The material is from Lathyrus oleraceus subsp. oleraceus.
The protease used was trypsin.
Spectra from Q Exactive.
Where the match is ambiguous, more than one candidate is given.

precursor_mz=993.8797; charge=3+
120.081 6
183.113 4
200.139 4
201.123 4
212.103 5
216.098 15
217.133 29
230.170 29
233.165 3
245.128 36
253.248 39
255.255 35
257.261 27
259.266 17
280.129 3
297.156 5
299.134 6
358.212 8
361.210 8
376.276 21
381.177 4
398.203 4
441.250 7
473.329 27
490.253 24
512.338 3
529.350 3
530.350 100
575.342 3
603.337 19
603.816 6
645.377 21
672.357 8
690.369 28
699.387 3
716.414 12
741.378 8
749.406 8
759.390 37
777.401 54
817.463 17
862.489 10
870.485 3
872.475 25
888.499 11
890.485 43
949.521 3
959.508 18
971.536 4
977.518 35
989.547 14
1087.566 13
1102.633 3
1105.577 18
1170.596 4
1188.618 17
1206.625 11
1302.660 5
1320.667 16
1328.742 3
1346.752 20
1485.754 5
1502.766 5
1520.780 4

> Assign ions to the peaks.
376.276: y1 +K(tmt)
473.329: y2 +P
530.350: y3 +G
645.377: y4 +D
716.414: y5 +A
817.463: y6 +T
888.499: y7 +A
989.547: y8 +T
1102.633: y9 +I
1346.752: y11 +PF
361.210: b1 +(tmt)-M
490.253: b2 +E
603.337: b3 +L
690.369: b4 +S
777.401: b5 +S
890.485: b6 +L
977.518: b7 +S
1105.577: b8 +Q
1206.625: b9 +T
1320.667: b10 +N
1520.780: b12 +IS
512.338: y3-H2O
699.387: y5-NH3
870.485: y7-H2O
971.536: y8-H2O
1328.742: y11-H2O
672.357: b4-H2O
759.390: b5-H2O
872.475: b6-H2O
959.508: b7-H2O
1087.566: b8-H2O
1188.618: b9-H2O
1302.660: b10-H2O
1502.766: b12-H2O
575.342: a3
749.406: a5
862.489: a6
949.521: a7
183.113: LS-H2O internal
201.123: LS internal
216.098: SQ internal
217.133: PF-CO internal
245.128: PF internal
358.212: LPF internal
120.081: imm. F
230.170: intact tag

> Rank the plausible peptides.
(tmt)-MELSSLSQTNISLPFITATADGPK(tmt)
Confidence in the match: 0.99

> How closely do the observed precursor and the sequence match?
Theoretical m/z = 993.8753, thus error = +4.4 ppm.

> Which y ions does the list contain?
y1, y2, y3, y4, y5, y6, y7, y8, y9 and y11.

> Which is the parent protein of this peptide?
Stromal 70 kDa heat shock-related protein, chloroplastic (HSP70, Q02028, Pisum sativum), residues 332 to 355; the same sequence is also encoded elsewhere (other genes: 2).